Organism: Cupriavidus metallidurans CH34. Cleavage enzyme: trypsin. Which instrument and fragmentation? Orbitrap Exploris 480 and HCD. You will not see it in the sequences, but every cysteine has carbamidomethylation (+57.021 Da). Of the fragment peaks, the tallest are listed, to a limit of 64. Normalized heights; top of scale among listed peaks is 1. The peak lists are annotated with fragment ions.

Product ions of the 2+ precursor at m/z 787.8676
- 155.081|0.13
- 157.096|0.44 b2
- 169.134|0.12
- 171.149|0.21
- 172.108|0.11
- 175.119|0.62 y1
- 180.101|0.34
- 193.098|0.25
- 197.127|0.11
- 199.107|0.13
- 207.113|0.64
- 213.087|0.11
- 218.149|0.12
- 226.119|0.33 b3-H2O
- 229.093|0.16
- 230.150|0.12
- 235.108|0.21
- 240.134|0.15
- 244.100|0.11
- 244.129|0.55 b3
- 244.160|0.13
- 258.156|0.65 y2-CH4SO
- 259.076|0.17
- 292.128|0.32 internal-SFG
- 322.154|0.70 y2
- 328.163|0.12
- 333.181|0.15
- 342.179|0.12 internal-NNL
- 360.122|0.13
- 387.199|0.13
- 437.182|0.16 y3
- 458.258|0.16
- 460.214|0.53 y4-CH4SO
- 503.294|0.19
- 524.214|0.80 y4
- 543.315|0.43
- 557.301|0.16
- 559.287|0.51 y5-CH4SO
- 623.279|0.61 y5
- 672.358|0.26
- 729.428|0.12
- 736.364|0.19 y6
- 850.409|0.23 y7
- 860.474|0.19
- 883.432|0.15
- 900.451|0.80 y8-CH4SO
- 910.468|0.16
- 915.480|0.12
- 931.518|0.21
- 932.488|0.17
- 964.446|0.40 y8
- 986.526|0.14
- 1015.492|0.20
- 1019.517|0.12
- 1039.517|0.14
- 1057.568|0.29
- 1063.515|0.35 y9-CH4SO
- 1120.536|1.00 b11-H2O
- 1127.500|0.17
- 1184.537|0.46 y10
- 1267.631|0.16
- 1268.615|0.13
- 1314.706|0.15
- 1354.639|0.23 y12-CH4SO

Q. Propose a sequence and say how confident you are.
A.
- GVSFGYNNLVSDM[+15.9949]R (prob. 99%)

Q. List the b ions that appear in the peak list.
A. b2 and b3.

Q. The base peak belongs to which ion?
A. m/z 1120.536 = b11-H2O; the first 11 residues (GVSFGYNNLVS), charge 1+ after loss of water.

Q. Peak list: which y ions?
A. y1, y2, y3, y4, y5, y6, y7, y8 and y10.